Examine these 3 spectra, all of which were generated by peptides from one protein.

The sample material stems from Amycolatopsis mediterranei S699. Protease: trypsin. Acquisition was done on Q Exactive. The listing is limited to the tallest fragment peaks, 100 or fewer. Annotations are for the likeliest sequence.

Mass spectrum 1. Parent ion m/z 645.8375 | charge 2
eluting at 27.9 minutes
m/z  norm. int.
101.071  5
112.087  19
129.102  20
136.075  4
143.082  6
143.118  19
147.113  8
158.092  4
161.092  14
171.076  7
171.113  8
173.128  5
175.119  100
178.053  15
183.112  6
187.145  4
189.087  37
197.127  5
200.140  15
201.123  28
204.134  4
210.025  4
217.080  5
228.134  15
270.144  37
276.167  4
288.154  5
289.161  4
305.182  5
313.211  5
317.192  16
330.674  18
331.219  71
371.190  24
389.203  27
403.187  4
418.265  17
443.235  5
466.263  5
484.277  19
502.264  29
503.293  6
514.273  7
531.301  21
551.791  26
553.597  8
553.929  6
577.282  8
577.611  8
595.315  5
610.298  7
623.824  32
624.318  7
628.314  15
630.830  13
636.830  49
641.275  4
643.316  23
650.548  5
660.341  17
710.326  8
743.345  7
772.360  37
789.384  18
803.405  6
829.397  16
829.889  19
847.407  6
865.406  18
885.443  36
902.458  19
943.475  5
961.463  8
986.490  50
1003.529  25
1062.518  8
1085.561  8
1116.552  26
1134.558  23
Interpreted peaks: y1+ (175.119); y2+ (331.219); y4+ (531.301); y5+ (660.341); y5++ (330.674); y6+ (789.384); y7+ (902.458); y8++ (502.264); y9++ (551.791); b2+ (189.087); b3+ (288.154); b4+ (389.203); b10+ (1116.552); y1-NH3+ (158.092); y2-H2O+ (313.211); y3-NH3+ (443.235); y4-NH3+ (514.273); y5-NH3+ (643.316); y6-NH3+ (772.360); y7-NH3+ (885.443); y8-NH3+ (986.490); y9-NH3+ (1085.561); b2-H2O+ (171.076); b3-H2O+ (270.144); b4-H2O+ (371.190); b5-H2O+ (484.277); a2+ (161.092); precursor-H2O++ (636.830); internal TV-CO (173.128); internal TV-H2O (183.112); internal TV (201.123); Imm-R-NH3 (112.087)
Top hit: STVTLEEAERR
Certainty: firm
Other contenders: none found

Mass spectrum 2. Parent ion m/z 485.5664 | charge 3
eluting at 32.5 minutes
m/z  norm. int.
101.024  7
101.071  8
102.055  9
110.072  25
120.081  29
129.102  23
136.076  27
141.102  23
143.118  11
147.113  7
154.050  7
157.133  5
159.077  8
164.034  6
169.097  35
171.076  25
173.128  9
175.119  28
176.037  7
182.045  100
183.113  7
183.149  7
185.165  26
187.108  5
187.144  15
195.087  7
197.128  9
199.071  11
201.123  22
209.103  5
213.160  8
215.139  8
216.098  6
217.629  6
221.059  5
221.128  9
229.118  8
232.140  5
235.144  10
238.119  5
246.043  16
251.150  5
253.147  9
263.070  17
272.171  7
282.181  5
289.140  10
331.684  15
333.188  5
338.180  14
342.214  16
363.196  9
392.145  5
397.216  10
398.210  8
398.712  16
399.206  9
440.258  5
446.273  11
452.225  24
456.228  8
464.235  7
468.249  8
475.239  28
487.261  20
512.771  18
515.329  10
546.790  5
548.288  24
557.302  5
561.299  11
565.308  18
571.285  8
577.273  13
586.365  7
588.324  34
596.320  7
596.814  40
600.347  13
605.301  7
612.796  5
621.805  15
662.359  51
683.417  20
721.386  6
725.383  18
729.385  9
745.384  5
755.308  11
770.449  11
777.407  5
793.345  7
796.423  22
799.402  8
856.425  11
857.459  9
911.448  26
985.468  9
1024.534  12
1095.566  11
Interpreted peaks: y1+ (175.119); y2+ (338.180); y3+ (475.239); y4+ (588.324); y5+ (725.383); y5++ (363.196); y6+ (796.423); y6++ (398.712); y7+ (911.448); y7++ (456.228); y8+ (1024.534); y8++ (512.771); y9+ (1095.566); y9++ (548.288); y10++ (596.814); y10+++ (398.210); b2+ (263.070); b2-CH4SO+ (199.071); precursor-CH4SO+++ (464.235); internal PAL (282.181); internal PALDAH (605.301); Imm-H (110.072); Imm-Y (136.076)
Top hit: DM[Oxidation]PALDAHLHYR
Certainty: firm
Other contenders: none found

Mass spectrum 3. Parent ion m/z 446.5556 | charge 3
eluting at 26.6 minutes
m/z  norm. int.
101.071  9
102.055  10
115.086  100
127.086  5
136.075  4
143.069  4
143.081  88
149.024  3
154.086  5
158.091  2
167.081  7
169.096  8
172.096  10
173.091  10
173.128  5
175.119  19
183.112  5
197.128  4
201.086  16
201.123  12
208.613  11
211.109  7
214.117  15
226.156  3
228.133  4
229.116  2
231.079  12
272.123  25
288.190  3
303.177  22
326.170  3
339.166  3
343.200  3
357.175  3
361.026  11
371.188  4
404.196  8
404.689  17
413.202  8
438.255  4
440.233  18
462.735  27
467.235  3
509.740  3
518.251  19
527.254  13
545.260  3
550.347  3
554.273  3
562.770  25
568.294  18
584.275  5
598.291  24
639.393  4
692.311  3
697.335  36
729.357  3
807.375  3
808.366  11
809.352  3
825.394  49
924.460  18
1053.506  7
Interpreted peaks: y1+ (175.119); y2+ (303.177); y3+ (440.233); y4+ (568.294); y5+ (697.335); y6+ (825.394); y6++ (413.202); y7+ (924.460); y7++ (462.735); y8+ (1053.506); y8++ (527.254); y9++ (562.770); y10++ (598.291); b2+ (143.081); b3+ (214.117); b10++ (518.251); y1-NH3+ (158.091); y6-H2O+ (807.375); y6-NH3+ (808.366); y6-H2O++ (404.196); y6-NH3++ (404.689); b10-NH3++ (509.740); a2+ (115.086); internal AE-CO (173.091); internal AE (201.086); internal EV-CO (201.123); internal EV-H2O (211.109); internal VQ (228.133); internal EV (229.116); internal AAE (272.123); internal EVQ-H2O (339.166); internal EVQ (357.175); Imm-Q (101.071); Imm-E (102.055)
Top hit: AAAAEVQEQHQR
Certainty: firm
Other contenders: none found

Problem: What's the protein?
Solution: Oligoribonuclease (RAM_36335, A0A9R0P3T5).

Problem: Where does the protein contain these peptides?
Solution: STVTLEEAERR (64-74), DMPALDAHLHYR (106-117), AAAAEVQEQHQR (180-191).

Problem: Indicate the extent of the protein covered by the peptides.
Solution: Coverage by residue: 35 of 191 (18%).